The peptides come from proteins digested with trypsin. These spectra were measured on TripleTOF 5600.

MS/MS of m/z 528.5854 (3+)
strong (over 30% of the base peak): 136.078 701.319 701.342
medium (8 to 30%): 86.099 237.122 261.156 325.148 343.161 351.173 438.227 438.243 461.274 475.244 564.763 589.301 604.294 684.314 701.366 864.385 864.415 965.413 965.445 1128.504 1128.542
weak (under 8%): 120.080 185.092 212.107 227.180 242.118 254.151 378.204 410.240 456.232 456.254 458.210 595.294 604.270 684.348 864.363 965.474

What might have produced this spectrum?
[+42.0106]-AAGTLYTYPENWR
Assignment confidence: confident, 99%
Close rivals: none found

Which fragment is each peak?
701.342 (y5), 136.078 (imm Y), 965.445 (y7), 351.173 (y5++), 475.244 (y3), 325.148 (b4-H2O), 604.294 (y4), 86.099 (imm L/I), 1128.504 (y8), 343.161 (b4), 684.314 (y5-NH3), 438.227 (b5-H2O), 864.385 (y6), 564.763 (y8++), 242.118 (b3), 378.204 (internal TLY), 185.092 (b2), 458.210 (y3-NH3)

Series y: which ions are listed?
y3, y4, y5, y6, y7 and y8.

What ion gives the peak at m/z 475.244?
The ion at m/z 475.244 is y3, corresponding to the last 3 residues (NWR), charge 1+.